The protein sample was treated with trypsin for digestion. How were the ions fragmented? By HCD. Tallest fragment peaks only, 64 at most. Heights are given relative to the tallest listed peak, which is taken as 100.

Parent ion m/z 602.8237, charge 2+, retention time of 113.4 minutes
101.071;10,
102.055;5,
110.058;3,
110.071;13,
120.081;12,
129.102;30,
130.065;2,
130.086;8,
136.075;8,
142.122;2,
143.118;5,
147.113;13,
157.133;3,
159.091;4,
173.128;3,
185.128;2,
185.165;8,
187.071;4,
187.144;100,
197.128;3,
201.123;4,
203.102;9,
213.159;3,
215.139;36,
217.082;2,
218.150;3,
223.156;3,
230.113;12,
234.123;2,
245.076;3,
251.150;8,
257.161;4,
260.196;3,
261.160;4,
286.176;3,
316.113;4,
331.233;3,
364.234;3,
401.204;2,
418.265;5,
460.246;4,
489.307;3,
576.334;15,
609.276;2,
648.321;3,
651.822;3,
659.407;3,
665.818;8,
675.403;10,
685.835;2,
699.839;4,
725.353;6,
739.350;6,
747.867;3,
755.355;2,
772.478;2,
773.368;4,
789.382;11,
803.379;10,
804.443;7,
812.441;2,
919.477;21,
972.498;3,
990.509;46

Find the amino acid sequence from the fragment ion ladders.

Neutral precursor mass: 1203.633 Da, from m/z 602.8237 at charge 2+.

Starting from water plus a proton (19.018), the y series reads from the C-terminus:
y1 147.113: +128.095 = K
y2 218.150: +71.037 = A
y3 331.233: +113.083 = L/I
y4 418.265: +87.032 = S
y5 489.307: +71.042 = A
y6 576.334: +87.027 = S
y7 675.403: +99.069 = V
y8 804.443: +129.040 = E
y9 919.477: +115.034 = D
y10 990.509: +71.032 = A
Difference between MH+ and the last y ion: 214.13 = tentatively L/I + T, order unknown

b-ion ladder, read starting at the N-terminus, from a single proton (1.007):
b2 215.139: +214.132 = tentatively L/I + T, order unknown
b3 286.176: +71.037 = A
b4 401.204: +115.028 = D

These steps get as far as <gap 214.132>ADEVSASLAK, leaving the gaps open. L = Leu or Ile.

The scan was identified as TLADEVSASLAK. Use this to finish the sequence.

The gap of 214.132 is TL, calculated 214.132.
Peptide mass: 1203.635 Da (calculated).

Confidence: 99%
Identified fragments:
mz,ion
147.113,y1
218.150,y2
331.233,y3
418.265,y4
489.307,y5
576.334,y6
675.403,y7
804.443,y8
919.477,y9
990.509,y10
215.139,b2
286.176,b3
401.204,b4
129.102,y1-H2O
130.086,y1-NH3
201.123,y2-NH3
972.498,y10-H2O
197.128,b2-H2O
187.144,a2
157.133,internal LA-CO
185.128,internal LA
187.071,internal AD
217.082,internal DE-CO
245.076,internal DE
316.113,internal ADE
102.055,imm E